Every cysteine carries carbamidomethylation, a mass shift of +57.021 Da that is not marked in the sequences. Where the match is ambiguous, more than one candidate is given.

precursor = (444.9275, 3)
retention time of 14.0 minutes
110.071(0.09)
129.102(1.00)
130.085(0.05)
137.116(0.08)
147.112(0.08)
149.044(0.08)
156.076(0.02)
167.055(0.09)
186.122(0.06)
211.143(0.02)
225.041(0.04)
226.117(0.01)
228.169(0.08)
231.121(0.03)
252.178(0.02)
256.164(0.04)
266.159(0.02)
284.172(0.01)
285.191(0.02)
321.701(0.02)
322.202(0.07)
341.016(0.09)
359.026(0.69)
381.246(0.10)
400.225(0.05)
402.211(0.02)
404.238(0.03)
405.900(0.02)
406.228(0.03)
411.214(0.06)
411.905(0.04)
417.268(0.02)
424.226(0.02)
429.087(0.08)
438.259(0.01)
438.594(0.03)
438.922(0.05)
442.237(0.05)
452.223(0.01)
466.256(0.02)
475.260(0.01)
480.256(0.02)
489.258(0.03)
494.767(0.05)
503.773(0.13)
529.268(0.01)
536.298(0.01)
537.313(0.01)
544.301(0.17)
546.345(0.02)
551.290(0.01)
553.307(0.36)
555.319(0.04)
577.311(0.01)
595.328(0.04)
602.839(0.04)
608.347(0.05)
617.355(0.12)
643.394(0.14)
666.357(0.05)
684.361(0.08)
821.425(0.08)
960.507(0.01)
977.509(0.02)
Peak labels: y1 (147.11), y2 (284.17), y4 (442.24), y5 (555.32), y6 (684.36), y7 (821.43), y7²⁺ (411.21), y8²⁺ (475.26), y9²⁺ (503.77), y10²⁺ (553.31), y11²⁺ (617.36), y11³⁺ (411.91), b2 (228.17), y1-H2O (129.10), y1-NH3 (130.09), y2-H2O (266.16), y4-H2O (424.23), y5-H2O (537.31), y6-H2O (666.36), y7-H2O²⁺ (402.21), y8-H2O²⁺ (466.26), y9-H2O²⁺ (494.77), y10-H2O²⁺ (544.30), y11-H2O²⁺ (608.35), b2-NH3 (211.14), prec-H2O³⁺ (438.92), KVG internal (285.19), GKHE internal (452.22), H immonium (110.07)
Rank 1: VKVGKHELTGHK (secure, 99%)
Calculated monoisotopic mass: 1331.7674 Da
Mass error: -5.0 ppm
Taxon: Homo sapiens
Residues the ladder does not order: T9-G10

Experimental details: Sample from Homo sapiens. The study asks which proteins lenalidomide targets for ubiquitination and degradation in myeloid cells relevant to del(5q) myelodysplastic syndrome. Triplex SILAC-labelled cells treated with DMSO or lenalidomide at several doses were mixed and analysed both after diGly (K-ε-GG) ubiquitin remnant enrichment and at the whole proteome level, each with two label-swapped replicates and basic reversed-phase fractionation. Conditions of this sample: extract: whole proteome; method: triplex SILAC (light/medium/heavy), basic reversed-phase fractionation, Q Exactive; silac mix: light lenalidomide 1 uM, medium lenalidomide 10 uM, heavy DMSO; fraction: 23. Cleaved with trypsin. Precursor fragmentation: HCD.